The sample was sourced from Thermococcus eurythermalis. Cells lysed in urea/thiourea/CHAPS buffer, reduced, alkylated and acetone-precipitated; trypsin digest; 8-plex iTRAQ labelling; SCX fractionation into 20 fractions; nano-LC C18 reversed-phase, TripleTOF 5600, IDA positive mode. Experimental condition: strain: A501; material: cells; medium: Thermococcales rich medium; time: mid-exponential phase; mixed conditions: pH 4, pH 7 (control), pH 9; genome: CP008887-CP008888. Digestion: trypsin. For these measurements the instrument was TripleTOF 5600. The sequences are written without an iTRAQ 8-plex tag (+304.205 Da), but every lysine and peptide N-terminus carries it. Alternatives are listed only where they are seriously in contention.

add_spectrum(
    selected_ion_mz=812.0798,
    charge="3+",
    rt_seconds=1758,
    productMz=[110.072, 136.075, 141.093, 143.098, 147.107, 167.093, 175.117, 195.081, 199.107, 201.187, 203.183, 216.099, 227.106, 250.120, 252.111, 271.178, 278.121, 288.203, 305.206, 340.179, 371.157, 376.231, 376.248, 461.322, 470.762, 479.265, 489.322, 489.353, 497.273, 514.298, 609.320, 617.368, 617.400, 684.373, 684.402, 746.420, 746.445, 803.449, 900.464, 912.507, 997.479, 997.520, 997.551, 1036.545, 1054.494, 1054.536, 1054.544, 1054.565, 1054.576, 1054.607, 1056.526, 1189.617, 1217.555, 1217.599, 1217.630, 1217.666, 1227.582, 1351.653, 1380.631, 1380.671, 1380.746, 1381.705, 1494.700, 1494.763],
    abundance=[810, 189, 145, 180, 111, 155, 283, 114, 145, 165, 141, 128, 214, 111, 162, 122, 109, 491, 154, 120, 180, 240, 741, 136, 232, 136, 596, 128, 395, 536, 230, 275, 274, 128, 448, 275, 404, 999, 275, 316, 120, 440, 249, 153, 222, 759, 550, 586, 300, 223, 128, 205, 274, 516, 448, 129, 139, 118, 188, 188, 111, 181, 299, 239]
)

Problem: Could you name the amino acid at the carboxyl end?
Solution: Arginine (R).

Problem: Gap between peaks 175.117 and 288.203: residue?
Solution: The gap comes to 113.086. The residue that fits is leucine or isoleucine (L/I), residue mass 113.084.

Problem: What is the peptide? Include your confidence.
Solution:
1. ALQEGHNYYGPSEGLPELR - 99%

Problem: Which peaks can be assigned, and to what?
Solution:
y1 175.12
y2 288.20
y4 514.30
y6 684.40
y8 900.46
y9 997.52
y10 1054.54
y13 1494.70
b1 376.25
b2 489.32
b3 617.40
b4 746.45
b5 803.45
b6++ 470.76
b7 1054.57
b8 1217.63
b8++ 609.32
b9 1380.67
y2-NH3 271.18
y4-NH3 497.27
b7-H2O 1036.55
a2 461.32
a8 1189.62
parent++ 1217.60
internal-PE-CO 199.11
internal-PE 227.11
internal-HN 252.11
internal-GPSE 371.16
imm. H 110.07
imm. Y 136.08

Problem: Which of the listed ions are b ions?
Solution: b1, b2, b3, b4, b5, b6, b7, b8 and b9.

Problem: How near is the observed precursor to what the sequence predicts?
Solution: The error is -2.3 ppm relative to the theoretical m/z of 812.0817.

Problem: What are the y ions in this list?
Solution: y1, y2, y4, y6, y8, y9, y10 and y13.

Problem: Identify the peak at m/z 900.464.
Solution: Identity of m/z 900.464: y8 - the last 8 residues (SEGLPELR), charge 1+.